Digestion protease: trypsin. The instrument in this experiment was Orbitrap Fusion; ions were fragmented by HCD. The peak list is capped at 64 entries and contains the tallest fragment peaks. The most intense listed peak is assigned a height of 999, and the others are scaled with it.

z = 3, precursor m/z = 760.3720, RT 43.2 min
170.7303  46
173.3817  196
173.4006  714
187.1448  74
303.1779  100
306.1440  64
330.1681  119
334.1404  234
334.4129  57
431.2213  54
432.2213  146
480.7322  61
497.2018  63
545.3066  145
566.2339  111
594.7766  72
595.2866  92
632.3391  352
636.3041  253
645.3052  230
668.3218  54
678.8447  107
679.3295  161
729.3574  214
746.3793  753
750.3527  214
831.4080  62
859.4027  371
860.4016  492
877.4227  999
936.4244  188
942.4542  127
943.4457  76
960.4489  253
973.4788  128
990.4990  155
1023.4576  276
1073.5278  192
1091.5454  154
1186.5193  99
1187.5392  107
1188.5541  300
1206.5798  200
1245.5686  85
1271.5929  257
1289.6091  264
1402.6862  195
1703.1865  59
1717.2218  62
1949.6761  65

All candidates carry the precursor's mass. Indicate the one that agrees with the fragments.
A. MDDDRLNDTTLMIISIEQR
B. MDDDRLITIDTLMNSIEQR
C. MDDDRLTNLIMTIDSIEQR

Result: B, MDDDRLITIDTLMNSIEQR. Series b and y, matched ions: 4 for A, 18 for B and 4 for C.

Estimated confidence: almost certain, 99%
Peaks accounted for: 303.1779 (y2); 432.2213 (y3); 545.3066 (y4); 632.3391 (y5); 746.3793 (y6); 877.4227 (y7); 990.4990 (y8); 1091.5454 (y9); 1206.5798 (y10); 859.4027 (b7); 960.4489 (b8); 480.7322 (b8++); 1073.5278 (b9); 1188.5541 (b10); 594.7766 (b10++); 1289.6091 (b11); 645.3052 (b11++); 1402.6862 (b12); 729.3574 (y6-NH3); 860.4016 (y7-NH3); 973.4788 (y8-NH3); 595.2866 (y10-NH3++); 1271.5929 (b11-H2O); 636.3041 (b11-H2O++); 831.4080 (a7); 330.1681 (internal TID)